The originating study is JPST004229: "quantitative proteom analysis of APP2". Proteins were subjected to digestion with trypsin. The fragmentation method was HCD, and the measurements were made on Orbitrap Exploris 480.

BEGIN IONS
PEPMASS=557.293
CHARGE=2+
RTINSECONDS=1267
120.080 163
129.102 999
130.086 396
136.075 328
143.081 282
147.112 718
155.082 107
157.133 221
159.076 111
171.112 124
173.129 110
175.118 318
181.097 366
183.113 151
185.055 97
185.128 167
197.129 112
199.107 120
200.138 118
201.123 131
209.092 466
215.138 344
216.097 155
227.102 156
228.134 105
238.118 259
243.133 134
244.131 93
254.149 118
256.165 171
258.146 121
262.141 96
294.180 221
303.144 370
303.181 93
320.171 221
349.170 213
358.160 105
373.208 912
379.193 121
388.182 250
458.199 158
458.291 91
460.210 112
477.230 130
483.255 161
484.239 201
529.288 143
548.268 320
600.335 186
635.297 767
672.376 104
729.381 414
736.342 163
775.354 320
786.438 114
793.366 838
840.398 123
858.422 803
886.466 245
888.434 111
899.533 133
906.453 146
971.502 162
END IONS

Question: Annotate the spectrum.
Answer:
  147.112 y1
  373.208 y3
  600.335 y5
  729.381 y6
  858.422 y7
  971.502 y8
  143.081 b2
  256.165 b3
  129.102 y1-H2O
  130.086 y1-NH3
  258.146 y2-H2O
  483.255 y4-H2O
  484.239 y4-NH3
  358.160 internal EEV

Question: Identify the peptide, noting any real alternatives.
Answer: AAIEEVQPEK - 99%